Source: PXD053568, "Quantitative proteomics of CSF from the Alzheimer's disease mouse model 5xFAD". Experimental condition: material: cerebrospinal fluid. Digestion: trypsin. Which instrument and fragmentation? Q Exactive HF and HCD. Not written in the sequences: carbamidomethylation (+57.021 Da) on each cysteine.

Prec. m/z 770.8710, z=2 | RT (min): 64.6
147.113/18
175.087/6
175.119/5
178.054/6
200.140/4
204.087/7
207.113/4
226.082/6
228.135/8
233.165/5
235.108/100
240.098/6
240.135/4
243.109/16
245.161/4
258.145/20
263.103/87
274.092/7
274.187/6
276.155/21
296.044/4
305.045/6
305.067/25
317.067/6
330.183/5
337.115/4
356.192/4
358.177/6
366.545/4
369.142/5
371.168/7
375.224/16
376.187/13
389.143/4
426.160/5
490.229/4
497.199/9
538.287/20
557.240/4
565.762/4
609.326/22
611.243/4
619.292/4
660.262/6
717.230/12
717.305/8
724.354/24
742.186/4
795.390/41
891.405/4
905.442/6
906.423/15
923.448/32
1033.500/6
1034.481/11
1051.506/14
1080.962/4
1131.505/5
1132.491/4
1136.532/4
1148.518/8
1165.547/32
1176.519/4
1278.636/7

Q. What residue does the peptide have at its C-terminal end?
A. That is lysine (K).

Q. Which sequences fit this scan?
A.
1. DFINQQADAYVEK | near certain, 99%

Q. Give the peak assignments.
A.
147.113 y1
200.140 internal-IN-CO
228.135 internal-IN
235.108 a2
243.109 internal-NQ
258.145 y2-H2O
263.103 b2
276.155 y2
356.192 internal-INQ
358.177 b3-H2O
371.168 internal-NQQ
375.224 y3
376.187 b3
490.229 b4
538.287 y4
609.326 y5
724.354 y6
795.390 y7
905.442 y8-H2O
906.423 y8-NH3
923.448 y8
1033.500 y9-H2O
1034.481 y9-NH3
1051.506 y9
1165.547 y10
1278.636 y11

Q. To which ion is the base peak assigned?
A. m/z 235.108 is due to a2, that is, the first 2 residues (DF), charge 1+, minus CO.

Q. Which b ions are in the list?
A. b2, b3 and b4.

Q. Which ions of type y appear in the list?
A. y1, y2, y3, y4, y5, y6, y7, y8, y9, y10 and y11.